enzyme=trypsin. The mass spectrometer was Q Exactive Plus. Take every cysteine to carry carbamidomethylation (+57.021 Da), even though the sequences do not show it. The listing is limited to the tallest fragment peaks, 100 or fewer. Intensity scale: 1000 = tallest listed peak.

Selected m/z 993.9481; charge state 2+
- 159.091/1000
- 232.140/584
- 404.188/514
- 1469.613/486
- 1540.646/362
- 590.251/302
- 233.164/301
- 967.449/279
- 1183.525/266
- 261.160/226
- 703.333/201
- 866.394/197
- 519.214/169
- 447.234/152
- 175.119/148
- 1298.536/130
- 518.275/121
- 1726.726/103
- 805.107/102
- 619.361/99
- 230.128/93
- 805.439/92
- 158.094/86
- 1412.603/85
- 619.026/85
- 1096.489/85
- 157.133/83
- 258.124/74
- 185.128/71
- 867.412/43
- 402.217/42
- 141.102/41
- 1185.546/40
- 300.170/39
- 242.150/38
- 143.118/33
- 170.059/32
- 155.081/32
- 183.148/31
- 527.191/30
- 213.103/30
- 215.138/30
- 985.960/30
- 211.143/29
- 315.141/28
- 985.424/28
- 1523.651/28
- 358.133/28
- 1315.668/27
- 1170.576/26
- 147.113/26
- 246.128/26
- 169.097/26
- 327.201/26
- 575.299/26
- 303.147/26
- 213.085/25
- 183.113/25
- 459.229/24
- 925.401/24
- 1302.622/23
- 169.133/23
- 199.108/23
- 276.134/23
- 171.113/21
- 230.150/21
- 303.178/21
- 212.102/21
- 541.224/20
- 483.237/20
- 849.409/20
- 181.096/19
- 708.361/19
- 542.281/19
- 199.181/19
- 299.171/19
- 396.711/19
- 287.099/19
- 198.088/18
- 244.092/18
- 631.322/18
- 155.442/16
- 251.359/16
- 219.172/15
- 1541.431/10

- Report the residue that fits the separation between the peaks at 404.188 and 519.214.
  The match is aspartate (D): gap 115.026, residue mass 115.027.

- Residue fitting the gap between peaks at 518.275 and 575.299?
  Gap: 57.024 | Match: glycine (G) | Residue mass: 57.021

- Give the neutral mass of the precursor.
  1985.882 Da. Working: subtract the proton mass 1.00728 from the m/z, then multiply by 2.

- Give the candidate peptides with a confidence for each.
  FLWAGNDSETYLADGDGR (0.99)

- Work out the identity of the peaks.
  159.09 -> imm. W | 232.14 -> y2 | 404.19 -> y4 | 1469.61 -> y14 | 1540.65 -> y15 | 590.25 -> y6 | 233.16 -> a2 | 967.45 -> y9 | 1183.53 -> y11 | 261.16 -> b2 | 703.33 -> y7 | 866.39 -> y8 | 519.21 -> y5 | 447.23 -> b3 | 175.12 -> y1 | 1298.54 -> y12 | 518.28 -> b4 | 1726.73 -> y16 | 230.13 -> int WA-CO | 158.09 -> y1-NH3 | 1412.60 -> y13 | 1096.49 -> y10 | 157.13 -> int LA-CO | 258.12 -> int WA | 185.13 -> int LA | 300.17 -> int LW | 985.42 -> prec-NH3^2+ | 358.13 -> int AGND | 575.30 -> b5 | 287.10 -> int GND | 244.09 -> int ADG